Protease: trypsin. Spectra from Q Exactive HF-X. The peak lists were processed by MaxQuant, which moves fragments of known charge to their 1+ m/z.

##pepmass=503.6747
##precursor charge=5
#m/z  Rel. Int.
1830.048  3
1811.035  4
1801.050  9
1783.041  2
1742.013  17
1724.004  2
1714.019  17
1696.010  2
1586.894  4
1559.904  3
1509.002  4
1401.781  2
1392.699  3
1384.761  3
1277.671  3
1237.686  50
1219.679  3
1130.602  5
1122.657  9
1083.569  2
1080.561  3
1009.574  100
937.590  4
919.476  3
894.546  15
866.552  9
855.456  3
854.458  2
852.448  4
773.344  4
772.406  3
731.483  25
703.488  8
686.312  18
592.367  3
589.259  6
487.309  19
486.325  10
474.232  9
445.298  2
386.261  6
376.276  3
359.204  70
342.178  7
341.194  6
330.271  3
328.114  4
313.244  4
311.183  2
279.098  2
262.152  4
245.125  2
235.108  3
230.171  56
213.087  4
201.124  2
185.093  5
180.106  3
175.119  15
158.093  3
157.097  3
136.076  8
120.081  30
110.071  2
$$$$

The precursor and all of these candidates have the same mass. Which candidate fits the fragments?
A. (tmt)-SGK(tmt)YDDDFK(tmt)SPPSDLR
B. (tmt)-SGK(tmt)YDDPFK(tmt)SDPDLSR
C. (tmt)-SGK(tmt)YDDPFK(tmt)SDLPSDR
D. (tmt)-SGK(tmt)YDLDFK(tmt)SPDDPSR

(tmt)-SGK(tmt)YDLDFK(tmt)SPDDPSR (D). Matched b and y ions stand at 4 for A, 5 for B, 5 for C and 18 for D.

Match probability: 99%
Identified fragments: imm F 120.081, imm Y 136.076, SP-CO internal 157.097, y(1)-NH3 158.093, y(1) 175.119, y(3) 2+ 180.106, SP internal 185.093, PD internal 213.087, whole tag 230.171, y(2)-NH3 245.125, y(2) 262.152, YD internal 279.098, PDD internal 328.114, y(3)-H2O 341.194, y(3)-NH3 342.178, y(3) 359.204, K(tmt)S internal 445.298, y(4) 474.232, y(5) 589.259, FK(tmt)S internal 592.367, y(6) 686.312, a(3) 703.488, b(3) 731.483, y(7) 773.344, a(4) 866.552, b(4) 894.546, b(5) 1009.574, b(6) 1122.657, y(8) 1130.602, b(7)-H2O 1219.679, b(7) 1237.686, y(9) 1277.671, b(8) 1384.761, y(10) 1392.699, a(9) 1714.019, b(9)-H2O 1724.004, b(9) 1742.013, b(10)-H2O 1811.035